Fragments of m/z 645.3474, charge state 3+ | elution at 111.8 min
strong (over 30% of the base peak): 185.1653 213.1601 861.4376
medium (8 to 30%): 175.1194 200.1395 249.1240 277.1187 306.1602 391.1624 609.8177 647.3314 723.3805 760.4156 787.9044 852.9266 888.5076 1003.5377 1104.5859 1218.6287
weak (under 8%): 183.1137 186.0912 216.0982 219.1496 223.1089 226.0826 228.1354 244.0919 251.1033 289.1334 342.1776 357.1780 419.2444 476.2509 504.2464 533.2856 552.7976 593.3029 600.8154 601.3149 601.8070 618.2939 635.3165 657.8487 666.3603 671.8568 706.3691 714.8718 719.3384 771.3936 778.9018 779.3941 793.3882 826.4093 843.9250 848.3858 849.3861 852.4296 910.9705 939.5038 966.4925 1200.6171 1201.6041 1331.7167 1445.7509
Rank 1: LVFENLNTDKLNNIMR
Confidence: 99%
Mods: none
Chemical formula: C84H140N24O26S
Cleavages seen: 15 of 15
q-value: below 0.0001
Neutral mass: 1933.020 Da
Residues the ladder does not order: none
Interpreted peaks: 175.1194 y1, 306.1602 y2, 419.2444 y3, 533.2856 y4, 647.3314 y5, 760.4156 y6, 888.5076 y7, 1003.5377 y8, 1104.5859 y9, 552.7976 y9 2+, 1218.6287 y10, 609.8177 y10 2+, 1331.7167 y11, 666.3603 y11 2+, 1445.7509 y12, 723.3805 y12 2+, 787.9044 y13 2+, 861.4376 y14 2+, 910.9705 y15 2+, 213.1601 b2, 289.1334 y2-NH3, 1200.6171 y10-H2O, 1201.6041 y10-NH3, 600.8154 y10-H2O 2+, 657.8487 y11-NH3 2+, 714.8718 y12-NH3 2+, 778.9018 y13-H2O 2+, 779.3941 y13-NH3 2+, 852.4296 y14-H2O 2+, 852.9266 y14-NH3 2+, 185.1653 a2, 200.1395 int NL-CO, 216.0982 int NT, 226.0826 int EN-H2O, 228.1354 int NL, 244.0919 int EN, 249.1240 int FE-CO, 277.1187 int FE, 342.1776 int NLN, 357.1780 int ENL, 391.1624 int FEN, 504.2464 int FENL

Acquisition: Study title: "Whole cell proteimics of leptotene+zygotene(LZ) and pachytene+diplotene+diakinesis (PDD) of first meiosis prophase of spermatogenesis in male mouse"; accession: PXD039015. The biological material was derived from Mus musculus. FACS-sorted germ cells lysed in 5% SDS, reduced, alkylated, trypsin digested on S-Trap, StageTip desalted; nanoLC C18 120-min gradient, Q Exactive Plus data-dependent HCD top15, label-free quantification. Proteolytic enzyme: trypsin. Data were collected with HCD fragmentation on Q Exactive Plus.